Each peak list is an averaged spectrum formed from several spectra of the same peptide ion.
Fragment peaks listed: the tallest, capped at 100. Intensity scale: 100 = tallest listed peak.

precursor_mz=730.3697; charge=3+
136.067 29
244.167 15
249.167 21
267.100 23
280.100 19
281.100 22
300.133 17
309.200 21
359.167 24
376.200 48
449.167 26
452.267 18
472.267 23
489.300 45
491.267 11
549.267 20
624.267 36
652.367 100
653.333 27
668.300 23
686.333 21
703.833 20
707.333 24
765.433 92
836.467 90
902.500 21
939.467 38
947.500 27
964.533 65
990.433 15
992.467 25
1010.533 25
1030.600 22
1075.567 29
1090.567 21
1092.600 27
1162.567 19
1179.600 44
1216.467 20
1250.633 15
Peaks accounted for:
y5 652.367
y6 765.433
y7 836.467
y8 964.533
y3 376.200
y4 489.300
y10 1179.600
b9 939.467
b6 624.267
y9-NH3 1075.567
y9 1092.600
y8-NH3 947.500
b4-NH3 449.167
b10 1010.533
b10-H2O 992.467
y3-NH3 359.167
b7-H2O 707.333
y4-NH3 472.267
b2 267.100
b13-H2O 2+ 668.300
b14-H2O 2+ 703.833
b11 2+ 549.267
y10-NH3 1162.567
y11 1250.633
Assignment: EHAQASTLTASQQAIYLNSR (99%)
Modifications: none; Calculated mass: 2188.0873 Da; Share of listed intensity explained: 74%; Source protein: Brain-enriched guanylate kinase-associated protein (Begain, O88881); Location: 329-348; Taxon: Rattus norvegicus

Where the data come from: Source species: Rattus norvegicus. Method used for fragmentation: CID.